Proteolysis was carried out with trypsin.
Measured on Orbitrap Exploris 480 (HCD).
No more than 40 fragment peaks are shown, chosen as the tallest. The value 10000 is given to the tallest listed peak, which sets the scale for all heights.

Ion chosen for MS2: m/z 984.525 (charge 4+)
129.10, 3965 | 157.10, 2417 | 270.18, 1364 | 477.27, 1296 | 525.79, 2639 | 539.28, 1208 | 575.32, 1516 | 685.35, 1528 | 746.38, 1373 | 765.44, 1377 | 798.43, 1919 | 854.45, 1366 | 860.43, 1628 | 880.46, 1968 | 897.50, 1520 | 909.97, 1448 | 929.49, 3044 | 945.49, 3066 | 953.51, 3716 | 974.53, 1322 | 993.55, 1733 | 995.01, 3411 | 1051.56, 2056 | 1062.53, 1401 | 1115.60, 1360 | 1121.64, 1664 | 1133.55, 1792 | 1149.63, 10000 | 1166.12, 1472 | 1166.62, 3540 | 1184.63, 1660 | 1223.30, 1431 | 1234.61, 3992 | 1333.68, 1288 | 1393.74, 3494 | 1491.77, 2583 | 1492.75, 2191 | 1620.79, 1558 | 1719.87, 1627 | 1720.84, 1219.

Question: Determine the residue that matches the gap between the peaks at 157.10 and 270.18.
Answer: The spacing of 113.08 matches leucine or isoleucine (L/I), whose residue mass is 113.08.

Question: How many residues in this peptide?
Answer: It has 39 residues.

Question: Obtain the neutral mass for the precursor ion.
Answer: Neutral mass = 4 × (m/z − 1.00728) = 3934.071 Da.

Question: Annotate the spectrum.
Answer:
1062.53 → y9
1133.55 → y10 +A
1234.61 → y11 +T
1333.68 → y12 +V
746.38 → y14++ +GT
1620.79 → y15 +E
1719.87 → y16 +V
860.43 → y16++
909.97 → y17++ +V
945.49 → y18++ +A
995.01 → y19++ +V
1051.56 → y20++ +L
1115.60 → y21++ +Q
1166.12 → y22++ +T
1393.74 → y27++
929.49 → y27+++
157.10 → b2 +GV
270.18 → b3 +L
854.45 → b9
953.51 → b10 +V
477.27 → b10++
525.79 → b11++ +P
1149.63 → b12 +V
575.32 → b12++
129.10 → a2
1121.64 → a12
539.28 → int. PVPTGS
1166.62 → y22++ M+1

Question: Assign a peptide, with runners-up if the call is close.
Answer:
* GVLDGGAQRVPVPTGSLTQLVAVVEGTVTADQVNEAMKK	very strong

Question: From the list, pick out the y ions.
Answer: y9, y10, y11, y12, y14, y15, y16, y17, y18, y19, y20, y21, y22 and y27.

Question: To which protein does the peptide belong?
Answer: Glyceraldehyde-3-phosphate dehydrogenase (gap, A0A4P9CD46), residues 228 to 266.